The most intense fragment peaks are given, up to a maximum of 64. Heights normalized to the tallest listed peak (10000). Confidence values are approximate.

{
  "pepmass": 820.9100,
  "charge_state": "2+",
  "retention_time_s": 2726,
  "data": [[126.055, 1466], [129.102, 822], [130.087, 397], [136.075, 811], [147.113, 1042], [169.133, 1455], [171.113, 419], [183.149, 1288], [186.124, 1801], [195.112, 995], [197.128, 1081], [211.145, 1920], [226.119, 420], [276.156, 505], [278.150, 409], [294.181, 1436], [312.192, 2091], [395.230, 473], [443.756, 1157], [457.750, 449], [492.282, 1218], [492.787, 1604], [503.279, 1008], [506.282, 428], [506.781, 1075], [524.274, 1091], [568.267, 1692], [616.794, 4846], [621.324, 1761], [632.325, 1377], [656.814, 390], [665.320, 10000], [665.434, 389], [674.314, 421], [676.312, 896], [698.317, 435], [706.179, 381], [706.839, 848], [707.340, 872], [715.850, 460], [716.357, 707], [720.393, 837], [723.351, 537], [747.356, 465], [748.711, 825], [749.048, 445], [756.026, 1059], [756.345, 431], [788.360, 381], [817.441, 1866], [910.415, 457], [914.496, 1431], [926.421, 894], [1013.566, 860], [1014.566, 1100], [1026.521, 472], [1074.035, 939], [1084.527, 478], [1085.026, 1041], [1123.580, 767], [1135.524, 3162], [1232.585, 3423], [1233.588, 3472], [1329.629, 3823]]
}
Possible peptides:
- PLTPPPQYDEVQEK [very strong, 99%]
Modifications: none
Theoretical neutral mass: 1639.8094 Da
Error: -2.4 ppm
Matched intensity: 60%
Bond coverage: 10 of 13
Species: Homo sapiens
Order taken from the database: P1-L2, P6-Q7, V11-Q12
Assignments: 147.113 is y1 | 276.156 is y2 | 503.279 is y4 | 632.325 is y5 | 747.356 is y6 | 910.415 is y7 | 1135.524 is y9 | 568.267 is y9(2+) | 1232.585 is y10 | 616.794 is y10(2+) | 1329.629 is y11 | 665.320 is y11(2+) | 715.850 is y12(2+) | 211.145 is b2 | 312.192 is b3 | 129.102 is y1-H2O | 130.087 is y1-NH3 | 656.814 is y11-NH3(2+) | 706.839 is y12-H2O(2+) | 294.181 is b3-H2O | 183.149 is a2 | 195.112 is internal-PP | 226.119 is internal-PQ | 698.317 is internal-PPPQYD | 136.075 is immonium Y | 707.340 is y12-H2O(2+)+i | 716.357 is y12(2+)+i | 1233.588 is y10+i

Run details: Organism(s): Homo sapiens. The fragmentation method was HCD.